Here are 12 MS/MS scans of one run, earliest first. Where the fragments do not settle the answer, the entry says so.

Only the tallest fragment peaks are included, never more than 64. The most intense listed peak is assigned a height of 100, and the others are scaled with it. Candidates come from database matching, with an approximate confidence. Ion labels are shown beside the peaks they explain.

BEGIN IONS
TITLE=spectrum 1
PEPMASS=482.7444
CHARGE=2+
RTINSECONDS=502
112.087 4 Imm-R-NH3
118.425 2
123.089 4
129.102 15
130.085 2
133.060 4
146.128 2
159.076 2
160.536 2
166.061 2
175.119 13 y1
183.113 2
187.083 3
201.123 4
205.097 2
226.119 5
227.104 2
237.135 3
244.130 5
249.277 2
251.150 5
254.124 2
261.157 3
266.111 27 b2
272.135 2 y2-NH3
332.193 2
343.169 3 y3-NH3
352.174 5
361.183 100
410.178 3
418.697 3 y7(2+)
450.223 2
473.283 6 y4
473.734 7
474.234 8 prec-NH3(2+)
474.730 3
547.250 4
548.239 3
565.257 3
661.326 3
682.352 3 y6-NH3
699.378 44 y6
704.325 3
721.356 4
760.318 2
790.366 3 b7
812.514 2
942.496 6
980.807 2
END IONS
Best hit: KDPELANR + a sodium ion in place of a proton (+21.982 Da) (site open) (90%)

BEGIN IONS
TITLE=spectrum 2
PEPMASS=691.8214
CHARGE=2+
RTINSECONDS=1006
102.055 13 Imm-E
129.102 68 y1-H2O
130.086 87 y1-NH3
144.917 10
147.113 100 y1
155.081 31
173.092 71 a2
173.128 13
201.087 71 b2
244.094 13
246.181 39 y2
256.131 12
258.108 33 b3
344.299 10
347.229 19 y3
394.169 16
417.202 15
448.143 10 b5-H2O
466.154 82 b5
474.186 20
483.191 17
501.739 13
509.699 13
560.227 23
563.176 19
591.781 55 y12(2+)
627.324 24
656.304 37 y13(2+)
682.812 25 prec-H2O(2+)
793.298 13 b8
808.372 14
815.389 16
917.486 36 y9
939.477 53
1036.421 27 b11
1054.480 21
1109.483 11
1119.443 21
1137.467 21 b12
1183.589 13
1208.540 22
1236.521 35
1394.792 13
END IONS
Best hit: AEGADPTEATATVK and a sodium ion in place of a proton (+21.982 Da), position not fixed by the fragments (90%)

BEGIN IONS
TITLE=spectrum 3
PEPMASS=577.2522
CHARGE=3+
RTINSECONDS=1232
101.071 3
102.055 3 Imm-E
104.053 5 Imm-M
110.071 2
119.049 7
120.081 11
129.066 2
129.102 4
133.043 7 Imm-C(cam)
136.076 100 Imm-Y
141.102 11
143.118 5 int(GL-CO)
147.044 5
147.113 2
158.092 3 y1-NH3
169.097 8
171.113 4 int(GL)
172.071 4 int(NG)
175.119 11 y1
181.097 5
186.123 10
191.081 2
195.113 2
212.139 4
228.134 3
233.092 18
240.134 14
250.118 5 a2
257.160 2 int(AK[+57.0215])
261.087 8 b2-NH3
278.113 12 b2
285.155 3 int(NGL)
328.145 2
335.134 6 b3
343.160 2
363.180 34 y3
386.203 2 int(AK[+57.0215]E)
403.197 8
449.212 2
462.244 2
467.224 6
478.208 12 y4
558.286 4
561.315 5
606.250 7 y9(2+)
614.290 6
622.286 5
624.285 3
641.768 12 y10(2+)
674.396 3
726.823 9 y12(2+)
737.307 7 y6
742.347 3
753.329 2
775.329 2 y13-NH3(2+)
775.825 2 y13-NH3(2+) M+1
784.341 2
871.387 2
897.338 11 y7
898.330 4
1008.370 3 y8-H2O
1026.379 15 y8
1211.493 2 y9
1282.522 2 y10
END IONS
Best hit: YNGLAK[+57.0215]EC[+57.0215]C[+57.0215]VDGMR (90%)
Theoretical neutral mass: 1728.7382 Da; Mass error: -2.0 ppm; Residues the ladder does not order: Y1-N2, C9-V10, G12-M13

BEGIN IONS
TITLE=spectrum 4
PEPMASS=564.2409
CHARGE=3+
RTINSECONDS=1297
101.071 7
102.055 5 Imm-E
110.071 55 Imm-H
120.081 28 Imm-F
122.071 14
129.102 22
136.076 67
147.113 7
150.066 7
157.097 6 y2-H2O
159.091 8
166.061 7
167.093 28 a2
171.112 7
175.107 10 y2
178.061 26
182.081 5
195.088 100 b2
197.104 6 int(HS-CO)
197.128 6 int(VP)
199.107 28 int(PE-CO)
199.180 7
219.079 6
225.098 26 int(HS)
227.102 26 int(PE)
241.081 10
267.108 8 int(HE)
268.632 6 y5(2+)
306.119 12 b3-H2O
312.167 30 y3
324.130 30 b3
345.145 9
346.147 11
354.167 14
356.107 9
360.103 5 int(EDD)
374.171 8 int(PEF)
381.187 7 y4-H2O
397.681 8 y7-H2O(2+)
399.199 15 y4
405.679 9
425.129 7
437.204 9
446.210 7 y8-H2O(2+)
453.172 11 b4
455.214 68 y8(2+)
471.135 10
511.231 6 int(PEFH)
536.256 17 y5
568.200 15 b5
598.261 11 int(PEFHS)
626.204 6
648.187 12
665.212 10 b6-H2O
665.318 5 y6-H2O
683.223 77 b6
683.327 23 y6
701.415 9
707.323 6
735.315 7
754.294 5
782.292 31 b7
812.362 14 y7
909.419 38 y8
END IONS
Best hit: GHEEDDVPEFHSHGV (99%)
Theoretical neutral mass: 1689.7019 Da; Mass error: -0.6 ppm; From protein: Fibrinogen alpha chain (LOC106578169, A0A1S3N9Y0); Residues the ladder does not order: G1-H2, G14-V15

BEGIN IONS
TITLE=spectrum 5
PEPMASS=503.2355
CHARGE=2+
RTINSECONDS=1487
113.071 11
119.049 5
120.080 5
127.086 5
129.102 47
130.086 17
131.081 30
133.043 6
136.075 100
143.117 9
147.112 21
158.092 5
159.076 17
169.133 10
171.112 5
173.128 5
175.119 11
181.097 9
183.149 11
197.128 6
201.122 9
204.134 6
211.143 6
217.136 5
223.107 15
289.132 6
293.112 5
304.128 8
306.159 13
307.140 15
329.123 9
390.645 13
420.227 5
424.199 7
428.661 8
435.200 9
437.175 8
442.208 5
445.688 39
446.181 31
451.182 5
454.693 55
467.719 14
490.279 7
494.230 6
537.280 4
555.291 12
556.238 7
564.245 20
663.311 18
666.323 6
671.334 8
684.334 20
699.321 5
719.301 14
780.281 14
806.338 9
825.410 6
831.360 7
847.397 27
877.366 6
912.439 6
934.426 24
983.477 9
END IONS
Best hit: unknown

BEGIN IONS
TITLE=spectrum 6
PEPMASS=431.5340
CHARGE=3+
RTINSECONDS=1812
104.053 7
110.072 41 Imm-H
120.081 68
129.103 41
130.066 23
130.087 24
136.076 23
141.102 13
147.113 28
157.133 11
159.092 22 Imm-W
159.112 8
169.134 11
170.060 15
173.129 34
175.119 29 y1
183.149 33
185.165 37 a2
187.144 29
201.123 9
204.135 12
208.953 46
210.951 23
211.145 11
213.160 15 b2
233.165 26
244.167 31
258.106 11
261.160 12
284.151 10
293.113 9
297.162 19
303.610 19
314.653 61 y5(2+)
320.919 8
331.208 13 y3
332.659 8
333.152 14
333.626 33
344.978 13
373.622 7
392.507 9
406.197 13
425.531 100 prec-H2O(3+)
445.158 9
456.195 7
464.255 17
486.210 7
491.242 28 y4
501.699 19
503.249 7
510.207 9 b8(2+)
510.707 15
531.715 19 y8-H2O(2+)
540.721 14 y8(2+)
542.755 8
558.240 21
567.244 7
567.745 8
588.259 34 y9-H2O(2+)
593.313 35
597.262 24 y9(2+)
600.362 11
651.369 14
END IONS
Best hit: VLLWDHC[+57.0215]GVR, carrying a calcium ion in place of two protons (+37.947 Da) at an undetermined site (90%)
From protein: trypsin (habp2, A0A1S3N3C0)

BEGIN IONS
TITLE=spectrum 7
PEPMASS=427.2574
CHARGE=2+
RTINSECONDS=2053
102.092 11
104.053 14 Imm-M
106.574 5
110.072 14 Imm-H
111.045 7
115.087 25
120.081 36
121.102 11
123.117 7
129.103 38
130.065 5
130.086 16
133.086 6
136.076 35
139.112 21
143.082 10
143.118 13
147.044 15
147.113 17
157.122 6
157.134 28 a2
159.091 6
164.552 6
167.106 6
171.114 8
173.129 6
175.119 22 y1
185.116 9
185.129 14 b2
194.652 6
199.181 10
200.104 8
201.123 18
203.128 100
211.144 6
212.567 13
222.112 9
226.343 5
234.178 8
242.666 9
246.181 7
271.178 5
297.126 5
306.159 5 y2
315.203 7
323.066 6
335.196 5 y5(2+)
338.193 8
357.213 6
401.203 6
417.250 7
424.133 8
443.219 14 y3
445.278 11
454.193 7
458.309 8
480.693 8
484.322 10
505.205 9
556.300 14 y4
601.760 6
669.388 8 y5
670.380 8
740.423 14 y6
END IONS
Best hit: IALLHMR (99%)
Theoretical neutral mass: 852.5004 Da; Mass error: -0.2 ppm; Residues the ladder does not order: none

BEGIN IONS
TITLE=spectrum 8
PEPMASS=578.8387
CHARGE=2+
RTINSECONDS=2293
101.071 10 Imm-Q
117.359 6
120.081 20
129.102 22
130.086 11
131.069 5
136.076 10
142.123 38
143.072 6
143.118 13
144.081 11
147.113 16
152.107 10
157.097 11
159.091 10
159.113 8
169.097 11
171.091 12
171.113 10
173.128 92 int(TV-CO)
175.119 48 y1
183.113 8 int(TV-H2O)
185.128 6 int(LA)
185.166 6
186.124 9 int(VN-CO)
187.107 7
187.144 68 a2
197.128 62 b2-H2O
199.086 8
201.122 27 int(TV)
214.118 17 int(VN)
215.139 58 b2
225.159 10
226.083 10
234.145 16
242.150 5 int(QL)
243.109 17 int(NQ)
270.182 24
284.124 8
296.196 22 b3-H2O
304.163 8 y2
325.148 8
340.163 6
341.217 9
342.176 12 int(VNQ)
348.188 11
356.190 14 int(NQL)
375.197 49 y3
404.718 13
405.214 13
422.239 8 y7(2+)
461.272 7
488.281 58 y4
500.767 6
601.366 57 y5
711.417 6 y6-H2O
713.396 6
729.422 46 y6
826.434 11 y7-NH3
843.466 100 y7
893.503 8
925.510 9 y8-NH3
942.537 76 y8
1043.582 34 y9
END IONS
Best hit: ITVNQLLAER (99%)
Theoretical neutral mass: 1155.6612 Da; Mass error: +1.4 ppm; Residues the ladder does not order: none

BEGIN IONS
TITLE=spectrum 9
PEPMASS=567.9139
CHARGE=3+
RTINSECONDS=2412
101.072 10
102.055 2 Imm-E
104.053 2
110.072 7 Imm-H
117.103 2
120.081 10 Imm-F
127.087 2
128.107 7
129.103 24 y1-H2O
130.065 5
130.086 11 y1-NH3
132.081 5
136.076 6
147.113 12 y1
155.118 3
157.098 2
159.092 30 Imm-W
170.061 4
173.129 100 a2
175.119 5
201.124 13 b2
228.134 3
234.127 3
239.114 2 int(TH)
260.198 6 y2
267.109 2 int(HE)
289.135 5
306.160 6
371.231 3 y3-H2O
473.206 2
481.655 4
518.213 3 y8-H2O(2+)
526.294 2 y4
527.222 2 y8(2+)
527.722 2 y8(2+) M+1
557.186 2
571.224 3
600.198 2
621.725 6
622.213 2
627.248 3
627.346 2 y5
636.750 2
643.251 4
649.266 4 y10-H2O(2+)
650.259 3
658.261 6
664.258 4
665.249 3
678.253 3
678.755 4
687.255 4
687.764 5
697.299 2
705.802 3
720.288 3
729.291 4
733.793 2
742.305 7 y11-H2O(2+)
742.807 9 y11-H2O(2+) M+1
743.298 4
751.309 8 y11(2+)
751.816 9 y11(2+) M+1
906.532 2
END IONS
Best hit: TVWFDC[+57.0215]DLTHEIK and a calcium ion in place of two protons (+37.947 Da), position not fixed by the fragments (90%)
From protein: Complement factor H-like (LOC106598656, A0ABM3EHC4)

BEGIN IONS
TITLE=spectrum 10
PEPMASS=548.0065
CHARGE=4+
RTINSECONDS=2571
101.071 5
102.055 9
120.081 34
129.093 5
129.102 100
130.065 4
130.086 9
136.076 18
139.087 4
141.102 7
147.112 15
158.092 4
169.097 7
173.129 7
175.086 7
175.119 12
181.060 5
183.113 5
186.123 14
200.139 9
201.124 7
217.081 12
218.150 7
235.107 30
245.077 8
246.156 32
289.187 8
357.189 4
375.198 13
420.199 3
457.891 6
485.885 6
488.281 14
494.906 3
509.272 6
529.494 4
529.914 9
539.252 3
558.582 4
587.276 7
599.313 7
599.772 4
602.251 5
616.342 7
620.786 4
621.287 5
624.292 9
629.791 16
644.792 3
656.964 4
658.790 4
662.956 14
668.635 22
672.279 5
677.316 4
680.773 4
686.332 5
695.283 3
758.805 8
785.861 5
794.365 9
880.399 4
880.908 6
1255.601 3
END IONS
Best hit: none found

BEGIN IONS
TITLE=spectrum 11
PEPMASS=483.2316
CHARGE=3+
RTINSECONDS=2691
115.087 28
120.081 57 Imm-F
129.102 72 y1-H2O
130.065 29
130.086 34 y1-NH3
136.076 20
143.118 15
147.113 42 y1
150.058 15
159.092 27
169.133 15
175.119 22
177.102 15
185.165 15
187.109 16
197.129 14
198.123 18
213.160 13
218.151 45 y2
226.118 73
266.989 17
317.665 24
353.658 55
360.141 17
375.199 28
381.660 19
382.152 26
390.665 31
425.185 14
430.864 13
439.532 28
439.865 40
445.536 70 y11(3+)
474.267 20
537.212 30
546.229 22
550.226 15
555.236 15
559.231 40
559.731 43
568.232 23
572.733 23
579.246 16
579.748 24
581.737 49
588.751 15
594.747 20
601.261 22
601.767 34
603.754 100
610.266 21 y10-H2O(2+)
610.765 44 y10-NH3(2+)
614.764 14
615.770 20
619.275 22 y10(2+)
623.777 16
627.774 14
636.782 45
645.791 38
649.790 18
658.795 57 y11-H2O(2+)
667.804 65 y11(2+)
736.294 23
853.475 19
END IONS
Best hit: IPQLTDFTFEAK with a calcium ion in place of two protons (+37.947 Da) (unlocalised) (40%)

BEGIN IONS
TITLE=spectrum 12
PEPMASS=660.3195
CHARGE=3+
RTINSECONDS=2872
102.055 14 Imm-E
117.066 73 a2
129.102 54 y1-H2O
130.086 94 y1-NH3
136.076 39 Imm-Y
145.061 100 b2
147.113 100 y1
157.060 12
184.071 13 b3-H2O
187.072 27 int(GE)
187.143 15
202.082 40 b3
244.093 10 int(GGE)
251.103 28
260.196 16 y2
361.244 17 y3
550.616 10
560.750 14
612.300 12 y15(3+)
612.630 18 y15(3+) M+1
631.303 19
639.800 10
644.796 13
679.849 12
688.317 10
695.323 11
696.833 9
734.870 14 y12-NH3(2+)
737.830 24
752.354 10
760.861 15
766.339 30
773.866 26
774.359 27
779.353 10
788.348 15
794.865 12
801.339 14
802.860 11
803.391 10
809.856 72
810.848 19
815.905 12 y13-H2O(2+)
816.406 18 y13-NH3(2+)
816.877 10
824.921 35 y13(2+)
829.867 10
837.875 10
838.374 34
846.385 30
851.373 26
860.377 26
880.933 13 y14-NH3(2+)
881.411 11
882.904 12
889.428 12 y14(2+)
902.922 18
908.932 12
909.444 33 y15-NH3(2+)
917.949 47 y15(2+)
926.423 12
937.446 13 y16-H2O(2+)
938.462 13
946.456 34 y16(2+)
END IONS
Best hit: SGGEYQLIYVLNQDTIK + a calcium ion in place of two protons (+37.947 Da) (site open) (30%)

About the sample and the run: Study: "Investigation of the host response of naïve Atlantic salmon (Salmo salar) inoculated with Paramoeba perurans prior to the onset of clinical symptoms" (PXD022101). Origin (species): Salmo salar. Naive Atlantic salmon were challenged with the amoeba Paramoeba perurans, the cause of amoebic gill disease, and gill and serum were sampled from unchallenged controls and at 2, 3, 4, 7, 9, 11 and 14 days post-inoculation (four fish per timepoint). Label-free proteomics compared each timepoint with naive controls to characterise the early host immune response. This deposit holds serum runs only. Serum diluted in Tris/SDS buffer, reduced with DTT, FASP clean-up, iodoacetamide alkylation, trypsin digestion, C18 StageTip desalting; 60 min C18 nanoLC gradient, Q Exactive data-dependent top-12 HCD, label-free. The sample: material: blood serum. Protease used: trypsin. Mass spectrometer: Q Exactive. Fragmentation method: HCD.